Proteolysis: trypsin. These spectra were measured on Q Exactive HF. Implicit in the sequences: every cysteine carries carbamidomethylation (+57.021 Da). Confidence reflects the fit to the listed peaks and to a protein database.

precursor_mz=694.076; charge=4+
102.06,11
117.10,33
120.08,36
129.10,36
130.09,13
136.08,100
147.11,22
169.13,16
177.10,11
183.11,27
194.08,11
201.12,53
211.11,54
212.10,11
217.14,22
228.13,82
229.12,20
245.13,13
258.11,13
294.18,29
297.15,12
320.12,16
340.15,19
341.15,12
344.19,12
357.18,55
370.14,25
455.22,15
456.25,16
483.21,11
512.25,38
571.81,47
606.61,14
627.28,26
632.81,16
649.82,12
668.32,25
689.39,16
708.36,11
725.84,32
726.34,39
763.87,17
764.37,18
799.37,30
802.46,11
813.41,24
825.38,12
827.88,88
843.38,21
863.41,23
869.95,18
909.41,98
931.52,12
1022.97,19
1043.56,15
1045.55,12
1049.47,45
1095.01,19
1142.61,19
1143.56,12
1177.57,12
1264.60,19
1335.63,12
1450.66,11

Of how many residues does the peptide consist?
The peptide has 26 residues.

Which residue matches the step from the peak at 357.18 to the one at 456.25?
The interval measures 99.07 and matches valine (V), residue mass 99.07.

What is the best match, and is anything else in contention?
VQEVEGSGGIYGFDASKGEHVDSMFK, probability 99%

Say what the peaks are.
102.06 imm. E; 120.08 imm. F; 129.10 y1-H2O; 130.09 y1-NH3; 136.08 imm. Y; 147.11 y1; 201.12 EV-CO internal; 211.11 b2-NH3; 228.13 b2; 229.12 EV internal; 258.11 QE internal; 294.18 y2; 320.12 GFD internal; 340.15 b3-NH3; 344.19 ASKG internal; 357.18 b3; 456.25 b4; 512.25 y4; 606.61 y16 3+; 627.28 y5; 632.81 y11 2+; 668.32 y12 2+; 725.84 y13 2+; 726.34 y13 2+ M+1; 799.37 y14 2+; 825.38 b9-H2O; 827.88 y15 2+; 843.38 b9; 863.41 y7; 909.41 y16 2+; 1022.97 y19 2+; 1049.47 y9; 1095.01 y21 2+; 1177.57 y10; 1264.60 y11; 1335.63 y12; 1450.66 y13

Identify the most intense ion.
Identity of m/z 136.08: imm. Y - the immonium ion of tyrosine.

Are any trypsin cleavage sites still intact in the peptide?
Yes: after K17 (1 in all).